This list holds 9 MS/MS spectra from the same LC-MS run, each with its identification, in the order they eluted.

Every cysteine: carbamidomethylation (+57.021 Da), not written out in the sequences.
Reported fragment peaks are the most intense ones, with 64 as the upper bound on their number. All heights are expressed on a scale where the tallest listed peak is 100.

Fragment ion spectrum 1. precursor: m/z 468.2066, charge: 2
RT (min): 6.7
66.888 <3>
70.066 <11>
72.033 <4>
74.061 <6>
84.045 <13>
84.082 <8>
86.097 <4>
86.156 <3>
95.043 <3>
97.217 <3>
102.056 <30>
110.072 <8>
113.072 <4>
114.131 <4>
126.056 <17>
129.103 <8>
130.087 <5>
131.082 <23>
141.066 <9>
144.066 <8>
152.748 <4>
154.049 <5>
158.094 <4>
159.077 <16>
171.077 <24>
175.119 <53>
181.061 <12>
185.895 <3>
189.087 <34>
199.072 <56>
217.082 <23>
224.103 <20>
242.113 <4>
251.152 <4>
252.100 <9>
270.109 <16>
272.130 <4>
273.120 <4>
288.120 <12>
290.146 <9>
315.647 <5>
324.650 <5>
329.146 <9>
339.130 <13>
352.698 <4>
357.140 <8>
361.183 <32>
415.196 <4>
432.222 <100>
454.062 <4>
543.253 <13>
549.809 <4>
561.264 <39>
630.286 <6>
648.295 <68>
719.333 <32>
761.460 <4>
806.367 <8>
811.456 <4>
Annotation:
y1 175.119
y2 290.146
y3 361.183
y4 432.222
y5 561.264
y6 648.295
y6++ 324.650
y7 719.333
y8 806.367
b2 217.082
b3 288.120
y1-NH3 158.094
y2-NH3 273.120
y4-NH3 415.196
y5-H2O 543.253
y6-H2O 630.286
y6-H2O++ 315.647
b2-H2O 199.072
b3-H2O 270.109
b4-H2O 357.140
a1 102.056
a2 189.087
internal SA-CO 131.082
internal SA-H2O 141.066
internal SA 159.077
Imm-E-H2O 84.045
Call: ESASEAADR
Estimated probability: 99%
Competing matches: none in contention

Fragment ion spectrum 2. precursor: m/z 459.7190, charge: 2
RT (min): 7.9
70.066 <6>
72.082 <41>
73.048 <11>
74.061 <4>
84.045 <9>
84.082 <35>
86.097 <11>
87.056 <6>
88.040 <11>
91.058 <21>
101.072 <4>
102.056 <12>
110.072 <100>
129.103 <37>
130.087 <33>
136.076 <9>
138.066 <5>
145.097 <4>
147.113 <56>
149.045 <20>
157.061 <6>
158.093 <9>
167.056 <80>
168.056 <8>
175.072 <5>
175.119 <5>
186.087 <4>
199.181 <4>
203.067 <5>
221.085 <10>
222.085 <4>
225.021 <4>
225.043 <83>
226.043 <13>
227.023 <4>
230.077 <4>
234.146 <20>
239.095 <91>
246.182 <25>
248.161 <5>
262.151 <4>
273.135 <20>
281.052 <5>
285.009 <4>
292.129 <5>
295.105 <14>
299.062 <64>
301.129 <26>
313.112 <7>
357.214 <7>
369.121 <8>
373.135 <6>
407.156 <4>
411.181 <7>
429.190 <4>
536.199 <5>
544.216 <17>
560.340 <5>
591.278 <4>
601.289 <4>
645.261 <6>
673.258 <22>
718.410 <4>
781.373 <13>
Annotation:
y1 147.113
y2 246.182
y6 781.373
b2 301.129
b3 429.190
b4 544.216
b5 673.258
y1-H2O 129.103
y1-NH3 130.087
y3-H2O 357.214
y5-NH3 601.289
b3-H2O 411.181
a2 273.135
a5 645.261
internal QDE 373.135
internal YQD 407.156
internal YQDE 536.199
Imm-V 72.082
Imm-E-H2O 84.045
Imm-K-NH3 84.082
Imm-D 88.040
Imm-Q 101.072
Imm-E 102.056
Imm-H 110.072
Imm-Y 136.076
Call: HYQDEVK
Estimated probability: 99%
Competing matches: none in contention

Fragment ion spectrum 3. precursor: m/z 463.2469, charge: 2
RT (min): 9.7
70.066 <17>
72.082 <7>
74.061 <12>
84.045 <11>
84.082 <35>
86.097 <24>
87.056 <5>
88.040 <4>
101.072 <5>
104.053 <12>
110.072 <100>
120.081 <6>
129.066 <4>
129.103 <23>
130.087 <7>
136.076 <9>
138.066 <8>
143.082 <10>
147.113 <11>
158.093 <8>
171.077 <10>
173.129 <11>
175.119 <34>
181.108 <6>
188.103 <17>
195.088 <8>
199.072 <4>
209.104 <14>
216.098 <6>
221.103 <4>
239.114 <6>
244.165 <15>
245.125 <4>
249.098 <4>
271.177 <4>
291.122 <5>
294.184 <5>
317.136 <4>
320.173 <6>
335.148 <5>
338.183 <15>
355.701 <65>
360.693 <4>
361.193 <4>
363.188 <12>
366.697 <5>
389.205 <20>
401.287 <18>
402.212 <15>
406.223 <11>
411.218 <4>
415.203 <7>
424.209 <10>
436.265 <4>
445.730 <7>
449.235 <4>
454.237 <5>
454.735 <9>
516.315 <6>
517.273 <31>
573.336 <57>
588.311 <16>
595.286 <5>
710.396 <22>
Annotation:
y1 175.119
y3 401.287
y4 516.315
y5 573.336
y6 710.396
y6++ 355.701
y7++ 406.223
b2 216.098
y1-NH3 158.093
y2-NH3 271.177
b2-NH3 199.072
b3-H2O 335.148
a1 87.056
a2 188.103
parent-H2O++ 454.237
parent-NH3++ 454.735
internal HG 195.088
internal TH-H2O 221.103
internal TH 239.114
Imm-T 74.061
Imm-L/I 86.097
Imm-D 88.040
Imm-H 110.072
Call: NTHGDIIR
Estimated probability: 99%
Competing matches: none in contention

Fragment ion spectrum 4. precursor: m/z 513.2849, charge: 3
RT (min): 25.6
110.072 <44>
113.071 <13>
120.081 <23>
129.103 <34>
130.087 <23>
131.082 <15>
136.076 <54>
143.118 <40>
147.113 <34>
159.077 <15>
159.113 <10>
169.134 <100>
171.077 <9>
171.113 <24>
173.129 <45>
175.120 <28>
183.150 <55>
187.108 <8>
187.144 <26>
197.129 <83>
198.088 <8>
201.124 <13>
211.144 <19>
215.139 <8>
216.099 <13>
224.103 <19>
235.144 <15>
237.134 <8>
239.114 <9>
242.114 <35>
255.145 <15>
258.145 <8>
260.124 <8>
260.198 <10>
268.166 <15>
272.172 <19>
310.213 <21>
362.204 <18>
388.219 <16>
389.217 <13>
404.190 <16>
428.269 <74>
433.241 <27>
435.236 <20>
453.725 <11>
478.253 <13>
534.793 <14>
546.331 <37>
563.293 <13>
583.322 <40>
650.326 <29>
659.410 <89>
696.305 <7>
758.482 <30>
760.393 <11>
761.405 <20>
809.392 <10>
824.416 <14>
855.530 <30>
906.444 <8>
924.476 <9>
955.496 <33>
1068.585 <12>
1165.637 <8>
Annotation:
y1 147.113
y2 260.198
y9 955.496
y9++ 478.253
y10 1068.585
y10++ 534.793
y11 1165.637
y11++ 583.322
b2 159.077
b3 260.124
y1-H2O 129.103
y1-NH3 130.087
b3-H2O 242.114
a2 131.082
Imm-H 110.072
Call: ASTLPLGSSNHNVIK
Estimated probability: 99%
Competing matches: none in contention
Likely co-fragmented peptide: VAPVILASQK [z=2] - b2 171.113, b3 268.166, y3 362.204, y4 433.241, y6 659.410, y7 758.482, y8 855.530

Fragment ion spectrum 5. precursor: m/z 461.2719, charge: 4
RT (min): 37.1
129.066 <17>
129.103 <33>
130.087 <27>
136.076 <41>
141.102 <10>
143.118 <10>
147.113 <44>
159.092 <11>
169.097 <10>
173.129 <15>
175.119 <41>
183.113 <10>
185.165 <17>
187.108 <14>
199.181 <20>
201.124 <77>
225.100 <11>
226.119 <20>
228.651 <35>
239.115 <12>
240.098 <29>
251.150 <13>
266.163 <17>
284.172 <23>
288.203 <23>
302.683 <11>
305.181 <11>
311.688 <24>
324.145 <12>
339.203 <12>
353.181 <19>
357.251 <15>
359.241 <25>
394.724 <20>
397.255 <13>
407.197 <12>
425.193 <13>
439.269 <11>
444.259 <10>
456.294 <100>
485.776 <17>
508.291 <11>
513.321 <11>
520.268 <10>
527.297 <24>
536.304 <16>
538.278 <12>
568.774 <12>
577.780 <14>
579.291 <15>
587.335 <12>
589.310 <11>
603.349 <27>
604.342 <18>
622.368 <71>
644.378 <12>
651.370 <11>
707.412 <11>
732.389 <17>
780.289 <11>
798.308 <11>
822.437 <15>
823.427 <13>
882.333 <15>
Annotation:
y1 147.113
y2 284.172
y3 397.255
y5 622.368
y5++ 311.688
y10++ 587.335
y1-H2O 129.103
y1-NH3 130.087
y2-H2O 266.163
y4-NH3 508.291
b2-H2O 239.115
b2-NH3 240.098
b3-NH3 353.181
b7-H2O++ 394.724
b8-H2O++ 444.259
internal IPQ 339.203
Call: QQLIVSHVTTIPQIHK
Estimated probability: 90%
Competing matches: none in contention

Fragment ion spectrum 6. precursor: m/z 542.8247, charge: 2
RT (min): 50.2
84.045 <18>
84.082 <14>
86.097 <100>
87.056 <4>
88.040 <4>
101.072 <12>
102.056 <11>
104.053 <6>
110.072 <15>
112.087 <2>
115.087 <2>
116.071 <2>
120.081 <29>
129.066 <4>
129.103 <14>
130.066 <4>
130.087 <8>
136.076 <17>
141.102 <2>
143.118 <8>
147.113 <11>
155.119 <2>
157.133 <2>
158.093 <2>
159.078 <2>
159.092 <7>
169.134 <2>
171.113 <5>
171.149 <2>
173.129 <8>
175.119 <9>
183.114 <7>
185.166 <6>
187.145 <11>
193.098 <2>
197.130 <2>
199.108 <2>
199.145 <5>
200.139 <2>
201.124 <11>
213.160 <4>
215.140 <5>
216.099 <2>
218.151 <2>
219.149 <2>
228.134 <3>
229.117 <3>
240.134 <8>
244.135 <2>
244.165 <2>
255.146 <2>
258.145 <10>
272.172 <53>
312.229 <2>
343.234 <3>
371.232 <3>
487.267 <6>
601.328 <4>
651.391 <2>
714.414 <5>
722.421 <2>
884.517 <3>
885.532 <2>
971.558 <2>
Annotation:
y1 175.119
y2 272.172
y5 601.328
y6 714.414
y8 884.517
y9 971.558
b2 201.124
b3 258.145
b4 371.232
y1-NH3 158.093
y2-NH3 255.146
b2-H2O 183.114
b3-H2O 240.134
a2 173.129
a4 343.234
internal GL-CO 143.118
internal GL 171.113
internal LT-CO 187.145
internal LT-H2O 197.130
internal LT 215.140
internal LD 229.117
Imm-L/I 86.097
Imm-D 88.040
Imm-R-NH3 112.087
Call: LSGLLTLDPR
Estimated probability: 99%
Competing matches: none in contention

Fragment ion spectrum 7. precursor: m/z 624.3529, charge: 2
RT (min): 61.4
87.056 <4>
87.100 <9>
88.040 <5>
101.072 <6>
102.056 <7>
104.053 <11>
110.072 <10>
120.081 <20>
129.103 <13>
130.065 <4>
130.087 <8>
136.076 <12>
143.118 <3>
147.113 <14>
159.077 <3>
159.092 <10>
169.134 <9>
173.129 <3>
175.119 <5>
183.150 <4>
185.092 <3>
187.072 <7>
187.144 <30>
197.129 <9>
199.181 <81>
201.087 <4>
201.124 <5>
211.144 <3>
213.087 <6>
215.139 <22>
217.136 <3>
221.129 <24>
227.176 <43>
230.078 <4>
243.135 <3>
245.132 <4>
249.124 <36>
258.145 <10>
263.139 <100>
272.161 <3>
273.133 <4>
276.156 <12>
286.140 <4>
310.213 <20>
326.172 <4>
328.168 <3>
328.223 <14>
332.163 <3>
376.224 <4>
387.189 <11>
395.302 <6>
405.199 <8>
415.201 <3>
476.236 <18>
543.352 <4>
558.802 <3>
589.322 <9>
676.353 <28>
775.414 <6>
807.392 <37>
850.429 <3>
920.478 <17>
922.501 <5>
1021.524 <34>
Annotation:
y1 147.113
y2 276.156
y3 405.199
y4 476.236
y5 589.322
y6 676.353
y7 807.392
y8 920.478
y9 1021.524
b2 227.176
b3 328.223
y1-H2O 129.103
y1-NH3 130.087
y2-H2O 258.145
y3-H2O 387.189
y10-H2O++ 558.802
b3-H2O 310.213
a2 199.181
internal SL-CO 173.129
internal LT-CO 187.144
internal LT-H2O 197.129
internal AE 201.087
internal SL 201.124
internal LT 215.139
internal LM-CO 217.136
internal LM 245.132
internal SLA 272.161
internal LMS 332.163
Imm-E 102.056
Imm-M 104.053
Call: LLTLMSLAEEK
Estimated probability: 99%
Competing matches: none in contention

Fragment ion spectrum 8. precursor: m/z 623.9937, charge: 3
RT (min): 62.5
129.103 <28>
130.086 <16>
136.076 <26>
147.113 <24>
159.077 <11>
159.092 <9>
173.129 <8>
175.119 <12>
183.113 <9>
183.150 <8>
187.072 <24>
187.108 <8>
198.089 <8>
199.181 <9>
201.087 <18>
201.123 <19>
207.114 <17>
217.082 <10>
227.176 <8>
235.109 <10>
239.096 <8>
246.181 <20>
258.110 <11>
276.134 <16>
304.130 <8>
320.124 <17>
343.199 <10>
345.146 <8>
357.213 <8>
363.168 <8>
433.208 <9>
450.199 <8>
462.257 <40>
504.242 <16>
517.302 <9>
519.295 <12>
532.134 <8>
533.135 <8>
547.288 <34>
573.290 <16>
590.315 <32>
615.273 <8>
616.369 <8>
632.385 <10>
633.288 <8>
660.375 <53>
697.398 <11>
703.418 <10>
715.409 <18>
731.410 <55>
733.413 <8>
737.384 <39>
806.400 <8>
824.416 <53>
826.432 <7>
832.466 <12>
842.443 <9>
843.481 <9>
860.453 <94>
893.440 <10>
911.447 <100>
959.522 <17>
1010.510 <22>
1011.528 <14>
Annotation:
y1 147.113
y2 246.181
y4 462.257
y5 590.315
y6 737.384
y7 824.416
y8 911.447
y9 1010.510
b3 343.199
b5 547.288
b6 660.375
b7 731.410
b8 860.453
b9 959.522
y1-H2O 129.103
y1-NH3 130.086
y3-H2O 357.213
y5-NH3 573.290
y7-H2O 806.400
y8-H2O 893.440
b8-H2O 842.443
a5 519.295
a7 703.418
internal VS 187.108
internal AE 201.087
internal SF-CO 207.114
internal SE 217.082
internal SF 235.109
internal FQ 276.134
internal DGF 320.124
internal SFQ 363.168
internal DGFL 433.208
internal SSFQ 450.199
Call: KVDGFLAEVSSFQSEVK
Estimated probability: 99%
Competing matches: none in contention

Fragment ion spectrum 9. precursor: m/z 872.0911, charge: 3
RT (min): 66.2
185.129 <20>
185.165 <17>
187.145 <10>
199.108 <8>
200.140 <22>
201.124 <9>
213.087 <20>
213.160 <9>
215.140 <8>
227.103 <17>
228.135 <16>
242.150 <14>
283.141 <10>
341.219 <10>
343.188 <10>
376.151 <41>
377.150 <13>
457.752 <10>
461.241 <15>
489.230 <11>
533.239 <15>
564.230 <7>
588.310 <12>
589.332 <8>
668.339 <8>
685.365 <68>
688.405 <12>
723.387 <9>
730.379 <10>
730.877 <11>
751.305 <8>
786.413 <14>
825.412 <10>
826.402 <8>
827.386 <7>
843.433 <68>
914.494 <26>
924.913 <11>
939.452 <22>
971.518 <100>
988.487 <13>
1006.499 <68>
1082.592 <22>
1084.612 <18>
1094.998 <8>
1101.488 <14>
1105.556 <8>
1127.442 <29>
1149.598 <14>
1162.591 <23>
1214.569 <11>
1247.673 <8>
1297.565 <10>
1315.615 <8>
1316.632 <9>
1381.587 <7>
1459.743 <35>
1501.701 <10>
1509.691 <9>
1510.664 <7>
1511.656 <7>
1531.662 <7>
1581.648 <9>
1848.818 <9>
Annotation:
y5 588.310
y6 685.365
y6++ 343.188
y7 786.413
y8 843.433
y9 1006.499
y10 1105.556
y11 1162.591
y15++ 826.402
b2 213.160
b14 1509.691
y6-NH3 668.339
y9-H2O 988.487
a2 185.165
internal PGQ 283.141
internal FND 377.150
internal PGTNY 533.239
Call: LVPGTNYSMFNDLGVYGTPGQVER
Estimated probability: 90%
Competing matches: none in contention

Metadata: Digestion protease: trypsin. For these spectra the fragmentation method was HCD.